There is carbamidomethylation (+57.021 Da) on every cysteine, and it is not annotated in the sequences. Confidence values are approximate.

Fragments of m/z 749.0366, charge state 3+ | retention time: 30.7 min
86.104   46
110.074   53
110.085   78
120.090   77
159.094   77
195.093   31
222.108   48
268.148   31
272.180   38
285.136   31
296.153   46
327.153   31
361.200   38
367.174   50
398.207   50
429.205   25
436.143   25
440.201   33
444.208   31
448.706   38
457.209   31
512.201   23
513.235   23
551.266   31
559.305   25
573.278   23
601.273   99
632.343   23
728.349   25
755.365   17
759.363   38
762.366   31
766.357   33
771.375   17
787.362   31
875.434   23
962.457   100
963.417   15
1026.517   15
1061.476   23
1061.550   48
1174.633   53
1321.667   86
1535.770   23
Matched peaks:
ion	m/z
y8	962.457
b6	601.273
y11	1321.667
Imm-W	159.094
y10	1174.633
b4	367.174
y9	1061.550
y2	361.200
a7	759.363
a3	268.148
b7	787.362
a6	573.278
y5	632.343
y7	875.434
Candidate sequences:
* TGHAYAWHFLVSGWSALWR (99%)
Chemical formula: C109H145N29O24
Calculated mass: 2244.1017 Da
Share of listed intensity explained: 42%
Cleavages seen: 10 of 18
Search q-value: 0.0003
Measured neutral mass: 2244.088 Da

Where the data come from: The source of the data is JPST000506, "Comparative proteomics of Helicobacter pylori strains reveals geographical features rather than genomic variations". Sample details: organism: Helicobacter pylori. Cleaved with trypsin.